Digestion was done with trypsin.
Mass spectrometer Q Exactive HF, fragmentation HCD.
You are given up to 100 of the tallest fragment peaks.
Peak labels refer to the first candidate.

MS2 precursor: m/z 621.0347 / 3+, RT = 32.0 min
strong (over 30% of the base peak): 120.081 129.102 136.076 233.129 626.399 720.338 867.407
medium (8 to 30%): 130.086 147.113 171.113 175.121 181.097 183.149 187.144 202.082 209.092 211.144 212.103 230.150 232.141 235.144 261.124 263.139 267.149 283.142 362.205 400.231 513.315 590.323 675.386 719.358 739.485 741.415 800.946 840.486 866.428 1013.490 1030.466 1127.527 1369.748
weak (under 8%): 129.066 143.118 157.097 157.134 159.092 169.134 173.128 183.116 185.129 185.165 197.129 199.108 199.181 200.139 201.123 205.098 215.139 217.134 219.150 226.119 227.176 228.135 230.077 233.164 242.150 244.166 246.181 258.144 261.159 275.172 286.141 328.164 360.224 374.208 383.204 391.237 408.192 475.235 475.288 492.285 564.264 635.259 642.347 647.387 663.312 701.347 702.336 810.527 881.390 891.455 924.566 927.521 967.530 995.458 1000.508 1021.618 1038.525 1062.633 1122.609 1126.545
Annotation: 175.12 y1 | 400.23 y3 | 513.32 y4 | 626.40 y5 | 739.49 y6 | 810.53 y7 | 924.57 y8 | 1021.62 y9 | 642.35 b6 | 741.42 b7 | 840.49 b8 | 1122.61 b11 | 383.20 y3-NH3 | 211.14 b2-NH3 | 362.21 b7-H2O²⁺
Sequence: VKVEGEVVPNAILIPQR - 0.99
Modified residues: none
Formula: C84H145N23O24
Monoisotopic mass: 1860.0833 Da
Precursor error: -0.5 ppm
Share of listed intensity explained: 15%
Backbone bonds with an ion: 10 of 16
Precursor neutral mass: 1860.082 Da
Probably mixed in: LPYFGGMDNVK (2+, m/z 620.80): 147.11 y1 | 246.18 y2 | 360.22 y3 | 374.21 b3 | 663.31 y6 | 720.34 y7 | 867.41 y8 | 881.39 b8 | 1030.47 y9 | 1127.53 y10